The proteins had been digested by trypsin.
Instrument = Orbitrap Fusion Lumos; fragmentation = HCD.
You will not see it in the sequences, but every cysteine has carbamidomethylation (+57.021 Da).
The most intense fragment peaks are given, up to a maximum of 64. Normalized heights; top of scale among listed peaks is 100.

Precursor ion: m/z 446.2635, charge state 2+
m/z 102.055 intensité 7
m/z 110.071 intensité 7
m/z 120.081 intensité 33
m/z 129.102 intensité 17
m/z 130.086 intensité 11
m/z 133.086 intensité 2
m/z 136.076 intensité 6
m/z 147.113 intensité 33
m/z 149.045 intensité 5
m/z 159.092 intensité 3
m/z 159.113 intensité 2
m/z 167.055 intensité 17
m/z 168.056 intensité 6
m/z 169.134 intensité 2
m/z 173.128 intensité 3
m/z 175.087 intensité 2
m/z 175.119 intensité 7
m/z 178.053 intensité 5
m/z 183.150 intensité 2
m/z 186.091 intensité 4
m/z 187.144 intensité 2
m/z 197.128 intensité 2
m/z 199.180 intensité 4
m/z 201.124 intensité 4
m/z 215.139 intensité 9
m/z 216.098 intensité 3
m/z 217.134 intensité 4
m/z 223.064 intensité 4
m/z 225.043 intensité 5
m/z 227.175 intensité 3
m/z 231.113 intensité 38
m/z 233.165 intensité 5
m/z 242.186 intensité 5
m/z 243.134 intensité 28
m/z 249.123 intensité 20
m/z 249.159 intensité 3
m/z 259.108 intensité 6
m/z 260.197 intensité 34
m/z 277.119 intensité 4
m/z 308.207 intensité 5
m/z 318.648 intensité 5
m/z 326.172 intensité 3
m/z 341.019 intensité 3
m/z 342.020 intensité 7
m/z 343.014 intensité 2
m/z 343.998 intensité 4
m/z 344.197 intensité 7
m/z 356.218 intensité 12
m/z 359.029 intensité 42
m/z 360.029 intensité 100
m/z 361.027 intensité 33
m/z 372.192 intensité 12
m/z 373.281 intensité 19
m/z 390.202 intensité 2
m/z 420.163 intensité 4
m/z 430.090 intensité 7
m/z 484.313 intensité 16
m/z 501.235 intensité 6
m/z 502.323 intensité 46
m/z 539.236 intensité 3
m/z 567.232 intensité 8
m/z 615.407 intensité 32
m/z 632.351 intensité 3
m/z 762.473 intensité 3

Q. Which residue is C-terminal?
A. Lysine (K)

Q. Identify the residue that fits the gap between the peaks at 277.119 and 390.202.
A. The residue matching the gap of 113.083 is leucine or isoleucine (L/I), residue mass 113.084.

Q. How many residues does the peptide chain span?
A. Length: 7 residues.

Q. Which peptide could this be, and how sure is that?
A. EFIEILK (confidence 99%)

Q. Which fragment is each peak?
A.
a1 102.055
imm. F 120.081
y1-H2O 129.102
y1-NH3 130.086
y1 147.113
y2-H2O 242.186
a2 249.123
b2-H2O 259.108
y2 260.197
b2 277.119
y5++ 308.207
internal IEI 356.218
b3-H2O 372.192
y3 373.281
b3 390.202
y4-H2O 484.313
b4-H2O 501.235
y4 502.323
y5 615.407
y6 762.473

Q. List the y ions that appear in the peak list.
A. y1, y2, y3, y4, y5 and y6.

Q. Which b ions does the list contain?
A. b2 and b3.